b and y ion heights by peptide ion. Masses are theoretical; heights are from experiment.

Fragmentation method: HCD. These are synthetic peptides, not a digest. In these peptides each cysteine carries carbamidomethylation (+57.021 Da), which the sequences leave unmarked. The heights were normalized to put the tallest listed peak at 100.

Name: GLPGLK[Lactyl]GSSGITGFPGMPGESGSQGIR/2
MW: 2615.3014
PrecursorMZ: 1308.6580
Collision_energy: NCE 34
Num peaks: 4
171.113 30 b2
175.119 100 y1
268.166 41 b3
325.187 66 b4

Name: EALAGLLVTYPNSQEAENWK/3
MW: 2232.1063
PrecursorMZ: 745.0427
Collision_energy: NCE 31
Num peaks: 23
147.113 100 y1
201.087 27 b2
314.171 20 b3
333.192 13 y2
385.208 8 b4
442.230 10 b5
447.235 44 y3
555.314 17 b6
576.278 5 y4
601.775 41 y10++
647.315 14 y5
683.307 6 y11++
767.466 5 b8
776.357 23 y6
839.907 1 y14++
868.514 7 b9
904.416 1 y7
991.448 20 y8
1031.577 2 b10
1105.491 12 y9
1202.544 44 y10
1365.607 2 y11
1466.655 4 y12

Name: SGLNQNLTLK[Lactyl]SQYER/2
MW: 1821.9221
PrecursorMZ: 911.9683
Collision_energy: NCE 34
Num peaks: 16
145.061 5 b2
175.119 76 y1
258.145 28 b3
304.162 9 y2
372.188 15 b4
467.225 16 y3
595.283 11 y4
682.315 44 y5
727.373 10 b7
882.432 63 y6
995.516 35 y7
1096.563 100 y8
1209.647 34 y9
1323.690 52 y10
1451.749 17 y11
1565.792 9 y12

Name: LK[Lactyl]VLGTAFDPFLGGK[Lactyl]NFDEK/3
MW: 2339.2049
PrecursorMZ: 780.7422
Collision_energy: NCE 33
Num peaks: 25
147.113 10 y1
276.155 13 y2
314.207 36 b2
391.182 11 y3
413.276 35 b3
526.360 9 b4
538.251 9 y4
540.272 3 y9++
557.811 12 b10++
583.381 4 b5
652.294 19 y5
662.333 9 y11++
684.429 4 b6
716.398 1 b13++
755.466 17 b7
852.410 6 y6
902.535 4 b8
909.431 20 y7
966.453 100 y8
1017.562 21 b9
1079.537 40 y9
1226.605 15 y10
1261.683 3 b11
1323.658 22 y11
1438.685 3 y12

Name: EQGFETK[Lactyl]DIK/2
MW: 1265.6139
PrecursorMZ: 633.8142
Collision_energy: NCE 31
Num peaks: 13
147.113 100 y1
258.108 45 b2
260.197 43 y2
315.130 11 b3
375.224 36 y3
462.198 3 b4
476.753 8 y7++
569.293 11 y9++
575.340 26 y4
676.388 67 y5
805.430 41 y6
952.499 46 y7
1009.520 73 y8

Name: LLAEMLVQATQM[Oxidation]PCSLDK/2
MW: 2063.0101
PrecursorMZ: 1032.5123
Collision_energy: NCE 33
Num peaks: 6
147.113 28 y1
227.175 100 b2
298.213 39 b3
427.255 48 b4
462.256 56 y4
558.296 95 b5

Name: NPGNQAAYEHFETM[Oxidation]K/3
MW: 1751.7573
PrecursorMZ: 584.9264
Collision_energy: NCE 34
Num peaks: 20
147.113 79 y1
212.103 45 b2
269.124 33 b3
294.148 19 y2
383.167 9 b4
395.196 29 y3
404.687 56 y6++
469.208 14 y7++
524.238 33 y4
550.740 74 y8++
586.258 100 y9++
621.777 77 y10++
671.307 68 y5
742.827 19 y12++
771.338 20 y13++
808.366 47 y6
937.408 34 y7
1100.472 27 y8
1171.509 28 y9
1242.546 16 y10

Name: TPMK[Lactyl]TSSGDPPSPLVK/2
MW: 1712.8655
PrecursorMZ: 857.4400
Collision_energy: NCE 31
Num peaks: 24
147.113 16 y1
199.108 9 b2
246.181 11 y2
330.148 7 b3
359.265 2 y3
455.256 2 y9++
456.318 24 y4
530.264 33 b4
537.742 1 b10++
631.312 14 b5
640.403 6 y6
678.311 4 b13++
718.344 1 b6
737.456 100 y7
806.916 12 y15++
909.504 8 y9
977.424 29 b9
996.536 4 y10
1074.477 1 b10
1083.568 8 y11
1184.616 21 y12
1258.562 2 b12
1384.732 1 y13
1515.772 1 y14

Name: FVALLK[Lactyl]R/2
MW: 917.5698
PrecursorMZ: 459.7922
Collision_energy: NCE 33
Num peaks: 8
175.119 18 y1
247.144 16 b2
318.181 5 b3
375.235 5 y2
488.319 16 y3
601.403 16 y4
672.440 100 y5
771.509 10 y6

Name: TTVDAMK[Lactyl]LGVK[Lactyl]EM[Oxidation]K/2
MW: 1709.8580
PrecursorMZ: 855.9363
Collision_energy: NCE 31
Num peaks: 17
147.113 100 y1
203.103 47 b2
294.148 67 y2
410.199 14 b7++
417.198 60 b4
423.191 74 y3
546.802 13 y8++
619.276 31 b6
623.307 58 y4
722.375 27 y5
779.397 89 y6
819.392 25 b7
892.481 43 y7
989.497 4 b9
1092.597 34 y8
1223.637 17 y9
1294.675 34 y10

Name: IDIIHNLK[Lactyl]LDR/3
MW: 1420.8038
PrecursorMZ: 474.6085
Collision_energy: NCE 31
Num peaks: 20
175.119 63 y1
229.118 48 b2
290.146 6 y2
302.177 2 y4++
342.202 1 b3
358.719 4 y5++
403.230 18 y3
410.240 3 b7++
415.740 3 y6++
484.270 100 y7++
540.812 29 y8++
597.354 43 y9++
603.346 20 y4
654.867 65 y10++
706.388 5 b6
716.430 24 y5
830.473 59 y6
967.532 42 y7
1019.588 2 b8
1080.616 7 y8

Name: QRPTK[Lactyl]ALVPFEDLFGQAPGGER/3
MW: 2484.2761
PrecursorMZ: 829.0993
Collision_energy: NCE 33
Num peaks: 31
175.119 18 y1
181.095 3 y3++
258.132 2 y5++
285.167 4 b2
342.195 8 b5++
361.183 2 y3
377.714 17 b6++
418.204 4 y4
434.256 13 b7++
483.790 8 b8++
515.257 55 y5
516.267 14 y10++
532.317 1 b9++
586.294 30 y6
683.383 5 b5
714.353 13 y7
727.886 4 b12++
754.421 25 b6
760.362 3 y14++
771.374 73 y8
867.505 39 b7
918.443 61 y9
966.573 100 b8
1031.527 16 y10
1146.554 16 y11
1210.694 3 b10
1275.596 11 y12
1339.737 2 b11
1422.665 6 y13
1454.764 12 b12
1519.718 31 y14